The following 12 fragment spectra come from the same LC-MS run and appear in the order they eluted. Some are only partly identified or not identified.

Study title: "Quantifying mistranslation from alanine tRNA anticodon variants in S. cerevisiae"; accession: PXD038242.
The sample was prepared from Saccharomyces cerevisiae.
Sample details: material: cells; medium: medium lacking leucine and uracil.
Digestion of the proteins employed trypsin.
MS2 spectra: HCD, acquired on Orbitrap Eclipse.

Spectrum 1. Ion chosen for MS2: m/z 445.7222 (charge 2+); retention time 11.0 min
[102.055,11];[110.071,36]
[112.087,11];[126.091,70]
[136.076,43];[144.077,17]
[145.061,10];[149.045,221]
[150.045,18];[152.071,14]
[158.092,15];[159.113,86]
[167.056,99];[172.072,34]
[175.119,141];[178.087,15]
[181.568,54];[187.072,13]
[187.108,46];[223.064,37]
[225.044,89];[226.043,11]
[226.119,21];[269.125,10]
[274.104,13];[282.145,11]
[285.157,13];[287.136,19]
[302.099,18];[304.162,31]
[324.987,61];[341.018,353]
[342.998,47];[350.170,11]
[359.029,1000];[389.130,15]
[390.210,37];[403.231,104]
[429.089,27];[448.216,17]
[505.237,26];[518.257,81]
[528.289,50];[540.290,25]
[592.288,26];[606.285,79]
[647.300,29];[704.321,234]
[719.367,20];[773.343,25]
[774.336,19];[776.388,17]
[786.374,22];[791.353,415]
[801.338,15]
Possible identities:
  NGLTDSQR, 90%
Monoisotopic mass: 889.4254 Da
Share of listed intensity explained: 10%
Observed mass: 889.430 Da
Order not shown by the fragments: S6-Q7
Peak labels: [(175.119, "y1"), (606.285, "y5"), (390.210, "y3"), (172.072, "b2"), (505.237, "y4"), (719.367, "y6"), (776.388, "y7"), (144.077, "a2"), (158.092, "y1-NH3"), (285.157, "b3"), (112.087, "imm R-NH3")]
Probably co-isolated: VSGEDVER, charge 2, m/z 445.72; its peaks: b2 187.108, y2 304.162, y3 403.231, y4 518.257, y5 647.300, y6 704.321, y7 791.353

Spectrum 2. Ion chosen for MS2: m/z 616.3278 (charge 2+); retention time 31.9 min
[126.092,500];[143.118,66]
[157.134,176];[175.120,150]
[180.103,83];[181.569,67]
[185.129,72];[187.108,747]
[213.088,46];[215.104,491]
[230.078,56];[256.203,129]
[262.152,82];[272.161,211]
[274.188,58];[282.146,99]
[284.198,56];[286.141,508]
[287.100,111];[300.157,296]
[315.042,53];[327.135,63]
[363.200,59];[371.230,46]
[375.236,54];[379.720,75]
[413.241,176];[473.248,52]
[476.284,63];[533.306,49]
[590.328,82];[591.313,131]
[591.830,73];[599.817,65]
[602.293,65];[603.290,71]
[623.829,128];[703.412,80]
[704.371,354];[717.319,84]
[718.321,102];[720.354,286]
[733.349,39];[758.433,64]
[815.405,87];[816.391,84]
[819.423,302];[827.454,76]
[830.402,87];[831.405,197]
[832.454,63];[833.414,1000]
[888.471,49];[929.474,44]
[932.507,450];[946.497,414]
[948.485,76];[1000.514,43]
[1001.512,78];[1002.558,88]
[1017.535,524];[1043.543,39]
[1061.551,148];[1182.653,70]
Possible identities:
  K[Acetyl]ELVETSEVR, 90%
Monoisotopic mass: 1230.6456 Da
Share of listed intensity explained: 28%
Observed mass: 1230.641 Da
Order not shown by the fragments: T6-E8
Peak labels: [(126.092, "imm K(ac)-NH3"), (932.507, "y8"), (819.423, "y7"), (300.157, "b2"), (720.354, "y6"), (272.161, "a2"), (413.241, "b3"), (175.120, "y1"), (1061.551, "y9"), (591.313, "y5"), (282.146, "b2-H2O"), (143.118, "a1"), (274.188, "y2"), (1043.543, "y9-H2O")]
Probably co-isolated: DVAIENNTLSR, charge 2, m/z 616.32; its peaks: b2 215.104, y2 262.152, b3 286.141, y3 375.236, y4 476.284, y5 590.328, y6 704.371, y7 833.414, y8 946.497, y9 1017.535

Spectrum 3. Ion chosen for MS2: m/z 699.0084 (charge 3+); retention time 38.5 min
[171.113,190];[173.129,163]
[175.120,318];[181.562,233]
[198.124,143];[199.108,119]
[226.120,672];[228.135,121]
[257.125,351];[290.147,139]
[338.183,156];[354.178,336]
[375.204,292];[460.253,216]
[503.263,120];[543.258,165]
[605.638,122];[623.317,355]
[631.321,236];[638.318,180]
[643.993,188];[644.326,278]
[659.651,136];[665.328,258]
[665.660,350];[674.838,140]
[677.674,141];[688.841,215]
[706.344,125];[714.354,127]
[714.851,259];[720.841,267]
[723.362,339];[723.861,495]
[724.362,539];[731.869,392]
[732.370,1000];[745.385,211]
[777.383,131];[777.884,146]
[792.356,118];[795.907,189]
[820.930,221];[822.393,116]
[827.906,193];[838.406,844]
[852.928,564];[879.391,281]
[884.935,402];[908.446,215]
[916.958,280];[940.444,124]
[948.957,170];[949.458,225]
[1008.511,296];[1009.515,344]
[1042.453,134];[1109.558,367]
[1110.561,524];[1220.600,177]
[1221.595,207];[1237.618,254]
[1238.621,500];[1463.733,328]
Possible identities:
  TPQNTITM[Oxidation]FRPDK[Acetyl]NM[Oxidation]AR, 90%
Monoisotopic mass: 2093.9986 Da
Share of listed intensity explained: 27%
Observed mass: 2094.003 Da
Order not shown by the fragments: T7-A16
Peak labels: [(852.928, "y14-CH4SO^2"), (884.935, "y14^2"), (665.660, "y16^3 isotope"), (175.120, "y1"), (916.958, "y15-CH4SO^2"), (720.841, "y11^2"), (665.328, "y16^3"), (949.458, "y15^2 isotope"), (688.841, "y11-CH4SO^2"), (745.385, "y12-CH4SO^2"), (827.906, "y13^2"), (171.113, "a2"), (795.907, "y13-CH4SO^2"), (638.318, "b6-NH3"), (948.957, "y15^2"), (777.884, "y12^2 isotope"), (677.674, "prec-CH4SO^3"), (777.383, "y12^2"), (940.444, "y15-NH3^2"), (199.108, "b2")]

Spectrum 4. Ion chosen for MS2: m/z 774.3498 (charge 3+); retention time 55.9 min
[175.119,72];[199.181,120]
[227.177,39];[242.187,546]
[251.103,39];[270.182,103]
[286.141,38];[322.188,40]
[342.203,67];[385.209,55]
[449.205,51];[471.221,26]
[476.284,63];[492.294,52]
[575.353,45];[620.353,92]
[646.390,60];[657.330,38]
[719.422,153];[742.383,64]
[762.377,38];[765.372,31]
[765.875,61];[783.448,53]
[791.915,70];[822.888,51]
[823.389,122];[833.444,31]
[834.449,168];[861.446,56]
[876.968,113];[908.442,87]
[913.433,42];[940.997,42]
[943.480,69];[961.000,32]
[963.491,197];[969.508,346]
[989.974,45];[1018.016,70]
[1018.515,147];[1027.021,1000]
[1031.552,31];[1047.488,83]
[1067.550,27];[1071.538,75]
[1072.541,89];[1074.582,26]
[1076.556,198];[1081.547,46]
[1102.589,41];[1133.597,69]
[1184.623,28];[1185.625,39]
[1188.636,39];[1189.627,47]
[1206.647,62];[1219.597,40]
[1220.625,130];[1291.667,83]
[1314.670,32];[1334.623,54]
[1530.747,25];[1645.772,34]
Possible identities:
  DGLNDAYDGLAM[Oxidation]GVHAEK[Acetyl]C[Carbamidomethyl]AR, 60%
  something else, 40%
Observed mass: 2320.028 Da
Peak labels: [(175.119, "y1"), (913.433, "y7"), (286.141, "b3")]

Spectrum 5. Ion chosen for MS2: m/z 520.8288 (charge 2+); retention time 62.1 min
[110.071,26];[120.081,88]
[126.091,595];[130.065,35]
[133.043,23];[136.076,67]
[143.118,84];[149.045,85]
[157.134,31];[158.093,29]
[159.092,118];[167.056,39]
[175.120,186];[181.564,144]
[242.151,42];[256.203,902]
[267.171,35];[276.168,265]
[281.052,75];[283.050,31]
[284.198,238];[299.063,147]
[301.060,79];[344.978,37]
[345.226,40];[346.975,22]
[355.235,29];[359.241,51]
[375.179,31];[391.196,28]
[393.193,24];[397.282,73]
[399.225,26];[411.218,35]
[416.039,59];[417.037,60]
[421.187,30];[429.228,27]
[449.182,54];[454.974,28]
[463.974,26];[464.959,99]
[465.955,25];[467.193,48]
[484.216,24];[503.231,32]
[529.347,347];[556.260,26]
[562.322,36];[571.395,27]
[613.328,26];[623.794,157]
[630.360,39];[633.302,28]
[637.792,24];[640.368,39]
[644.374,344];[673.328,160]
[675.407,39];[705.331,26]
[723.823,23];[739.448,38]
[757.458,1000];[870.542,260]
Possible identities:
  K[Acetyl]ILNEIIR, 99%
Monoisotopic mass: 1039.6390 Da
Share of listed intensity explained: 55%
Observed mass: 1039.643 Da
Order not shown by the fragments: N4-E5
Peak labels: [(757.458, "y6"), (256.203, "a2"), (126.091, "imm K(ac)-NH3"), (644.374, "y5"), (870.542, "y7"), (284.198, "b2"), (175.120, "y1"), (143.118, "a1"), (397.282, "b3"), (640.368, "b5"), (739.448, "y6-H2O"), (267.171, "b2-NH3"), (158.093, "y1-NH3")]

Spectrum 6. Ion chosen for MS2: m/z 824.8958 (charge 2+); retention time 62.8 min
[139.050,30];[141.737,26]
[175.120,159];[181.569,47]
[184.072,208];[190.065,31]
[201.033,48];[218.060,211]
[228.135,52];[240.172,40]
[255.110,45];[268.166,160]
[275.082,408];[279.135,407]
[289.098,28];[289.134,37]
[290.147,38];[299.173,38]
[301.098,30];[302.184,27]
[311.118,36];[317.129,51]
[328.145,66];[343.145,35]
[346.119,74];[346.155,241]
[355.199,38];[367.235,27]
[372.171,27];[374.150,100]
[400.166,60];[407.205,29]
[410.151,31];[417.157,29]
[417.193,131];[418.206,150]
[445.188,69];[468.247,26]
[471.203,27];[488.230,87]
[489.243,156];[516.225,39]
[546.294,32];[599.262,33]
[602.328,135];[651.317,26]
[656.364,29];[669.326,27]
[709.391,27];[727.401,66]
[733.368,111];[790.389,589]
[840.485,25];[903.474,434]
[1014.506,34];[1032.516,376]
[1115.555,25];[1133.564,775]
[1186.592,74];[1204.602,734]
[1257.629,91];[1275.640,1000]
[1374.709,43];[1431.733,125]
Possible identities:
  GC[Carbamidomethyl]GVAATELGMLAGADR, 99%
Monoisotopic mass: 1647.7709 Da
Share of listed intensity explained: 78%
Observed mass: 1647.777 Da
Order not shown by the fragments: G1-C2, G14-A15
Peak labels: [(1275.640, "y13"), (1133.564, "y11"), (1204.602, "y12"), (790.389, "y8"), (903.474, "y9"), (275.082, "b3"), (1032.516, "y10"), (346.155, "a4"), (218.060, "b2"), (175.120, "y1"), (489.243, "y5"), (418.206, "y4"), (602.328, "y6"), (417.193, "a5"), (1431.733, "y15"), (733.368, "y7"), (374.150, "b4"), (1257.629, "y13-H2O"), (488.230, "a6"), (1186.592, "y12-H2O"), (445.188, "b5"), (228.135, "int. GVA"), (317.129, "int. C[Carbamidomethyl]GV"), (1374.709, "y14"), (516.225, "b6"), (299.173, "int. GVAA"), (290.147, "y2"), (1014.506, "y10-H2O"), (599.262, "b7-H2O"), (190.065, "a2"), (1115.555, "y11-H2O")]

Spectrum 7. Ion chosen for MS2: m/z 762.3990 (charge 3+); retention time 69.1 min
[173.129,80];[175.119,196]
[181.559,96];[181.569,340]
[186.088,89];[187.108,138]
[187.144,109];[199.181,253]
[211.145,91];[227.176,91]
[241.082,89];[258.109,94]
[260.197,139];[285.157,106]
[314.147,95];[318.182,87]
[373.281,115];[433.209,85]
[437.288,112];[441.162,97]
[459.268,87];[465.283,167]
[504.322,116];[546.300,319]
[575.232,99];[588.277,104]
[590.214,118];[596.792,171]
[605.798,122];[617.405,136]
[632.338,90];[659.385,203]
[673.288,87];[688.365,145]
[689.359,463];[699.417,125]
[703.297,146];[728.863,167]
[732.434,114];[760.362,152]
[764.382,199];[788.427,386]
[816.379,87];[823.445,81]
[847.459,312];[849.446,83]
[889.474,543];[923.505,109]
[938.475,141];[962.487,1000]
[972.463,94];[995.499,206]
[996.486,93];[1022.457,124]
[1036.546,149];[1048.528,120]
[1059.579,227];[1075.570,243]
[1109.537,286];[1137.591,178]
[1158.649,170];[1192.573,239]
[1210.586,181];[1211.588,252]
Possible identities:
  DVQEAGSTEPIVK[Acetyl]TVGEAVASR, 90%
Monoisotopic mass: 2284.1547 Da
Share of listed intensity explained: 20%
Observed mass: 2284.175 Da
Order not shown by the fragments: D1-I11, E17-S21
Peak labels: [(889.474, "y9"), (689.359, "y7"), (788.427, "y8"), (1059.579, "y10"), (175.119, "y1"), (1158.649, "y11"), (187.108, "a2"), (632.338, "y6")]
Probably co-isolated: IITHPNFNGNTLDNDIMLIK, charge 3, m/z 761.73; its peaks: b2 227.176, y2 260.197, y3 373.281, b4 465.283, y4 504.322, y5 617.405, y6 732.434, b7 823.445

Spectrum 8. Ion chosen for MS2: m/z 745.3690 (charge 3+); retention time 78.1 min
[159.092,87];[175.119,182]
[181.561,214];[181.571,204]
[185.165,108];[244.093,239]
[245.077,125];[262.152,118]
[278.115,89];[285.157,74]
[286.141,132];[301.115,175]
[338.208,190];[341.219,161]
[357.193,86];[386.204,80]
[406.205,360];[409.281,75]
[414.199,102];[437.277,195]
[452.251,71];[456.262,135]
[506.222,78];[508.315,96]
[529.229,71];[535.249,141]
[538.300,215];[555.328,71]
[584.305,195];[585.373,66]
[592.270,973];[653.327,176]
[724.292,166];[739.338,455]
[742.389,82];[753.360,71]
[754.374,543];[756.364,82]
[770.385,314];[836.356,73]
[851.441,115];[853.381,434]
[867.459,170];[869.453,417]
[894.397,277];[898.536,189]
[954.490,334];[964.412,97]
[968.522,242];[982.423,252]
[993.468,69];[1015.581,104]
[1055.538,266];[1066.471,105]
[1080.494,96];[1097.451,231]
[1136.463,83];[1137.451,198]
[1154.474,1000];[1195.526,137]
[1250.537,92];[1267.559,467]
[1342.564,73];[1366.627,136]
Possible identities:
  YNSTK[Acetyl]SVDELTSLTDYVTR, 98%
Monoisotopic mass: 2233.0750 Da
Share of listed intensity explained: 16%
Observed mass: 2233.085 Da
Order not shown by the fragments: Y1-N2, S3-E9, Y16-T18
Peak labels: [(754.374, "y6"), (954.490, "y8"), (1055.538, "y9"), (538.300, "y4"), (175.119, "y1"), (653.327, "y5"), (867.459, "y7"), (1066.471, "b9"), (278.115, "b2")]

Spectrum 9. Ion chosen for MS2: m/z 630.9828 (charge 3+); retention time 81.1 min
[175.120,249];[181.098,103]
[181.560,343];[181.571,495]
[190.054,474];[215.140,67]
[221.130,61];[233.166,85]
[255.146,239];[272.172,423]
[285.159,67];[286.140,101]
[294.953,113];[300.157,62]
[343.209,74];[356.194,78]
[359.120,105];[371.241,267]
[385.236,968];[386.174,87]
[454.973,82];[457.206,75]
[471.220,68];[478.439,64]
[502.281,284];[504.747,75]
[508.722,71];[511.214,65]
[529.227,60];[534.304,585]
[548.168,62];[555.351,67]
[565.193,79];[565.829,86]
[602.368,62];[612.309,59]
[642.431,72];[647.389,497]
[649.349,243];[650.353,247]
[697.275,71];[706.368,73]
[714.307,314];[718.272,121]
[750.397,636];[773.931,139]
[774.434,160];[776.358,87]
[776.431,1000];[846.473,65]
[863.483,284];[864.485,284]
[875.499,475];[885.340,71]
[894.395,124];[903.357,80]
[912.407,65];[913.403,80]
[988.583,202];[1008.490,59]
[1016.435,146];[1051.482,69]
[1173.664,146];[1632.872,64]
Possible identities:
  [Acetyl]-M[Oxidation]ENDK[Acetyl]GQLVELYVPR, 99%
Monoisotopic mass: 1889.9193 Da
Share of listed intensity explained: 46%
Observed mass: 1889.927 Da
Order not shown by the fragments: E2-D4, G6-Q7
Peak labels: [(776.431, "y6"), (534.304, "y4"), (647.389, "y5"), (875.499, "y7"), (190.054, "b1"), (272.172, "y2"), (371.241, "y3"), (175.120, "y1"), (255.146, "y2-NH3"), (988.583, "y8"), (1016.435, "b8"), (1173.664, "y10"), (718.272, "b5"), (359.120, "int. END"), (286.140, "int. DK[Acetyl]"), (903.357, "b7"), (356.194, "int. K[Acetyl]GQ"), (457.206, "int. NDK[Acetyl]G"), (885.340, "b7-H2O"), (508.722, "b8^2"), (471.220, "int. DK[Acetyl]GQ"), (548.168, "b4"), (529.227, "int. ENDK[Acetyl]")]

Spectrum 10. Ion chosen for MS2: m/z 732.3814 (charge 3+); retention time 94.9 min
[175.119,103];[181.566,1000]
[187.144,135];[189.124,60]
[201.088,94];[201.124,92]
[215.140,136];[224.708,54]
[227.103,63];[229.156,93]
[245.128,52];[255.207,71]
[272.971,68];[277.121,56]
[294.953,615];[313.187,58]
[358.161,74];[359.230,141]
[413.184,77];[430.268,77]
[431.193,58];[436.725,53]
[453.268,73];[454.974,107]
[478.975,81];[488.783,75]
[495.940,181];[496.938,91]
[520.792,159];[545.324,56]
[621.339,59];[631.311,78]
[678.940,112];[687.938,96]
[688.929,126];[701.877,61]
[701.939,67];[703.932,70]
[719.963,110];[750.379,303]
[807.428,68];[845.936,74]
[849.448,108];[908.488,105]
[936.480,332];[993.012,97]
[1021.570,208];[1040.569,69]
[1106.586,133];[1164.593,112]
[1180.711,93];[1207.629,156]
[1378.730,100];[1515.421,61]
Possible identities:
  EAFTLSPELTK[Acetyl]SVEEAFVR, 90%
Monoisotopic mass: 2194.1158 Da
Share of listed intensity explained: 22%
Observed mass: 2194.122 Da
Order not shown by the fragments: E1-A2, F3-L9, E15-V18
Peak labels: [(936.480, "y8"), (750.379, "y6"), (1207.629, "y10"), (1106.586, "y9"), (849.448, "y7"), (175.119, "y1"), (201.088, "b2"), (631.311, "b6-H2O"), (358.161, "int. VEE"), (621.339, "y5"), (431.193, "b4-H2O")]

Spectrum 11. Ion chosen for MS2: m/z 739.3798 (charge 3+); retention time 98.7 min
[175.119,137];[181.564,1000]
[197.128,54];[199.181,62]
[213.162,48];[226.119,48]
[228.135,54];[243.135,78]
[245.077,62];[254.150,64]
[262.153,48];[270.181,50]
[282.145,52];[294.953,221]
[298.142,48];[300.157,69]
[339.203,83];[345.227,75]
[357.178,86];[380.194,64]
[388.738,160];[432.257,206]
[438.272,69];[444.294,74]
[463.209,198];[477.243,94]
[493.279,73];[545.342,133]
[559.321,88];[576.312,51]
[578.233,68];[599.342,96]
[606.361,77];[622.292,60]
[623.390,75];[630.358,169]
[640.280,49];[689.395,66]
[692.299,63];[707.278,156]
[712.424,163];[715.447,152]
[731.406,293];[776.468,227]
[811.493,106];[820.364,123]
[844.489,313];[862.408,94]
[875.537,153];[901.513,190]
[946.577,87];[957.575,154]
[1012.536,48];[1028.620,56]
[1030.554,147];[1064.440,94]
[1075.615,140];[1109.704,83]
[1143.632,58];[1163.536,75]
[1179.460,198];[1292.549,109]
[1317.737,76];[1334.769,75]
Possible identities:
  K[Acetyl]DTVLIVLIDDELEDGAC[Carbamidomethyl]R, 98%
Monoisotopic mass: 2215.1042 Da
Share of listed intensity explained: 19%
Observed mass: 2215.118 Da
Order not shown by the fragments: K1-L5, D11-E12, G16-C18
Peak labels: [(463.209, "y4"), (1179.460, "y10"), (712.424, "b6"), (707.278, "y6"), (175.119, "y1"), (820.364, "y7"), (1292.549, "y11"), (811.493, "b7"), (599.342, "b5"), (1064.440, "y9"), (578.233, "y5")]

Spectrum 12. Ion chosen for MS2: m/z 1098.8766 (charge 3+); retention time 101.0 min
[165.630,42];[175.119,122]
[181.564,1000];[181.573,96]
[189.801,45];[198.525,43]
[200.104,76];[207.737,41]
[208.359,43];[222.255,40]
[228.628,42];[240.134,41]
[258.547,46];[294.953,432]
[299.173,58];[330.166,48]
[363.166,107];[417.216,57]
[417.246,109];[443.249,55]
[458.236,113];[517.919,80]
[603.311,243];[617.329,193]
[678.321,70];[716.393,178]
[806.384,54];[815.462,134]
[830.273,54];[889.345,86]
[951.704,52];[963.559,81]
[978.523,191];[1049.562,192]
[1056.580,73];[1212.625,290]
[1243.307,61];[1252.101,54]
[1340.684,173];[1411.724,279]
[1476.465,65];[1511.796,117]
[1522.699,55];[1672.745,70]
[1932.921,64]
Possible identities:
  LSPYGVFNSM[Oxidation]SGGAETGIVAQYAYVLGELER, 90%
Monoisotopic mass: 3293.5914 Da
Share of listed intensity explained: 43%
Observed mass: 3293.608 Da
Order not shown by the fragments: L1-V6, F7-V19, G27-E28, L29-E30
Peak labels: [(1212.625, "y10"), (1411.724, "y12"), (603.311, "y5"), (617.329, "b6"), (1049.562, "y9"), (978.523, "y8"), (716.393, "y6"), (1340.684, "y11"), (815.462, "y7"), (175.119, "y1"), (417.246, "y3"), (363.166, "int. AQY"), (678.321, "int. PYGVFN"), (299.173, "int. VAQ"), (417.216, "int. PYGV")]